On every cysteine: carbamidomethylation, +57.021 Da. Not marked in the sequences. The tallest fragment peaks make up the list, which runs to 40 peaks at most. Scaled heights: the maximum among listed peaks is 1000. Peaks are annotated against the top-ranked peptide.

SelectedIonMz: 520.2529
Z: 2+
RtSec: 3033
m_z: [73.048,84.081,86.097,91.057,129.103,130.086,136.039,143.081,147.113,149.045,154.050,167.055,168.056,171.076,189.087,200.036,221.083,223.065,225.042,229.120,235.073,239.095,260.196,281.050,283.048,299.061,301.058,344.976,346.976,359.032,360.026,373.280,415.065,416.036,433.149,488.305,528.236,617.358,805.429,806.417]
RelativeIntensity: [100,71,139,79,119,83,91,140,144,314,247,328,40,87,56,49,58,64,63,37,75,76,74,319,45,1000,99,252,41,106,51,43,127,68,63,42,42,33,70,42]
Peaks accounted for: 147.113 = y(1) | 86.097 = imm L/I | 129.103 = y(1)-H2O | 171.076 = b(2)-CH4SO | 130.086 = y(1)-NH3 | 235.073 = b(2) | 260.196 = y(2) | 84.081 = imm K-NH3 | 805.429 = y(7) | 373.280 = y(3) | 488.305 = y(4) | 617.358 = y(5)
Suggested sequence: SM[Oxidation]STEDLLK, more likely than not, 75% / SM[Oxidation]STEDIIK, less likely, 15%
Observed mass: 1038.491 Da

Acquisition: Organisms in this study: Streptococcus pneumoniae TIGR4 and Streptococcus pneumoniae D39. Experimental condition: strain: TIGR4; genotype: wild type; material: cell lysate; extract: size-exclusion fractions 4-5, >10 kDa, SDS-PAGE band. The peptides come from proteins digested with trypsin. Instrument used: Q Exactive HF.